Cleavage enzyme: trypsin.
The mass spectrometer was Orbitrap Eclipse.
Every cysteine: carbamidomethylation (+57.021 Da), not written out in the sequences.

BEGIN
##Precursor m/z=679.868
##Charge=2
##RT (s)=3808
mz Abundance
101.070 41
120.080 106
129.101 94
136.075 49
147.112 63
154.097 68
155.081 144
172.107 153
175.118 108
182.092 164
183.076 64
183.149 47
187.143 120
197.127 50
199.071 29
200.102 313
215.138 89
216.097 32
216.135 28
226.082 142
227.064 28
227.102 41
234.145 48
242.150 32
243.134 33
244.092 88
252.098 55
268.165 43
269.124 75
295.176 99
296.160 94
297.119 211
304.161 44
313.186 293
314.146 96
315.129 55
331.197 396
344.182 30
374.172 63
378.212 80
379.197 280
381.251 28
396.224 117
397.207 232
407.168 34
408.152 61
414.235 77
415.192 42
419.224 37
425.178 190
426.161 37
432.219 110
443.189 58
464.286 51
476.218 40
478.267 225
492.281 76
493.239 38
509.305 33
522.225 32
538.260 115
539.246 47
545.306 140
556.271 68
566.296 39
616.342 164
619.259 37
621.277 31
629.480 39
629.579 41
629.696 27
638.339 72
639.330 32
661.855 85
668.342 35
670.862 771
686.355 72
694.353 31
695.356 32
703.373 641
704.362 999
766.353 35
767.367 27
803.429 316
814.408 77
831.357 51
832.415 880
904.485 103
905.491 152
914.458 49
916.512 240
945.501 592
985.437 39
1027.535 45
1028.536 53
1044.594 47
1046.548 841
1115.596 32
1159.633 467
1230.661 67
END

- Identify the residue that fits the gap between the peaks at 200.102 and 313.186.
  The residue mass of leucine or isoleucine (L/I) is 113.084, which matches the gap of 113.084.

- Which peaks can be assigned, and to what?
  y7: 832.415
y9: 1046.548
prec-H2O(2+): 670.862
y6: 703.373
y8: 945.501
y10: 1159.633
b2: 200.102
b3: 313.186
b4-NH3: 397.207
y5: 616.342
b2-H2O: 182.092
a2: 172.107
y4: 545.306
internal LT-CO: 187.143
b4-H2O: 396.224
y3: 432.219
y1: 175.118
b3-H2O: 295.176
b3-NH3: 296.160
internal LT: 215.138
b4: 414.235
y7-H2O: 814.408
y6-NH3: 686.355
y11: 1230.661
b2-NH3: 183.076
y9-H2O: 1028.536
internal LT-H2O: 197.127
y2: 304.161
y3-NH3: 415.192
a1: 101.070
b5-H2O: 509.305
internal LE: 243.134
internal IQ: 242.150
b6-NH3: 639.330
internal TLE: 344.182

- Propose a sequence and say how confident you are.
  * QALTLESAIQER - firm, 99%
Likely interfering peptide: RSGGM(ox)GGPGGPGFPLQFGQSK, 3+, precursor 679.00. Ions: y1 147.112, y2 234.145, y4 419.224, y5 566.296, b7 619.259, y6 694.353, y8 904.485